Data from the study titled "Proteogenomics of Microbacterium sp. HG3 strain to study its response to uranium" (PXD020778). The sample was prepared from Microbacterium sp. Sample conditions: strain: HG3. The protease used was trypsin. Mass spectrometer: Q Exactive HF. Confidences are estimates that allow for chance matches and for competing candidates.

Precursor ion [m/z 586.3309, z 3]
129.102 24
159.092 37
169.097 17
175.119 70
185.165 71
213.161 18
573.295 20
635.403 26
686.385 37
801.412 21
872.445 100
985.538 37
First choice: RGKPPVHLADLTPAER
Probability: 0.90
Precursor mass error: -2.0 ppm
Intensity explained: 69%
Backbone bonds with an ion: 7 of 15
Neutral mass: 1755.971 Da
Fragment matches: 175.119 = y1, 573.295 = y5, 686.385 = y6, 801.412 = y7, 872.445 = y8, 985.538 = y9, 635.403 = b6, 169.097 = int PA